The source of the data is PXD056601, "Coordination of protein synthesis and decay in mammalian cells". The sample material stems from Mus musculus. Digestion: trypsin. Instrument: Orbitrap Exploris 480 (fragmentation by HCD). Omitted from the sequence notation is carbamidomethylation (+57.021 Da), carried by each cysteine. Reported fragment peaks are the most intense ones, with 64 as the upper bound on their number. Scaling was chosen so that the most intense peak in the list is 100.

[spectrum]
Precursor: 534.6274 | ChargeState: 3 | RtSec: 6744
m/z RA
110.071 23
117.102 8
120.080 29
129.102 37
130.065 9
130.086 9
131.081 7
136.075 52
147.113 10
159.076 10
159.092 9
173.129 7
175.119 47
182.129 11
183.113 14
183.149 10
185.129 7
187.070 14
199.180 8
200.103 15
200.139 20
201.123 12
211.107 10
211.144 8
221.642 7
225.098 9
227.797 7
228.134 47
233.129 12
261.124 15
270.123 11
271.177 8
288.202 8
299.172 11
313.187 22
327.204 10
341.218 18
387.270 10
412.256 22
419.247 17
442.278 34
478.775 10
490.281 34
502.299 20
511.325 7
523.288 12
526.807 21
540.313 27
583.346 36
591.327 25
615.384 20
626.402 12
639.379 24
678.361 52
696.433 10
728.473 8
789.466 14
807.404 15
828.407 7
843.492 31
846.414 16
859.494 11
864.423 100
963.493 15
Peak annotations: 159.076 (int. GE-CO) | 175.119 (y1) | 185.129 (int. IA) | 187.070 (int. GE) | 200.103 (int. AQ) | 200.139 (a2) | 211.107 (b2-NH3) | 228.134 (b2) | 271.177 (y2-NH3) | 288.202 (y2) | 299.172 (int. AQV) | 313.187 (int. QIA) | 327.204 (int. QVV) | 341.218 (b3) | 412.256 (b4) | 419.247 (y3) | 490.281 (y4) | 523.288 (b5-NH3) | 540.313 (b5) | 591.327 (y5) | 639.379 (b6) | 678.361 (y6) | 807.404 (y7) | 846.414 (y8-H2O) | 864.423 (y8) | 963.493 (y9)
Sequence: VQIAQVVGESTAMLR
Probability: 0.99
Mass error: -0.2 ppm
Backbone bonds with an ion: 13 of 14
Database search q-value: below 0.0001
Source protein: 7-methylguanosine phosphate-specific 5'-nucleotidase (Nt5c3b, Q3UFY7)
Position in protein: 121-135
Taxon: Mus musculus
Precursor neutral mass: 1600.860 Da
Order not shown by the fragments: V1-Q2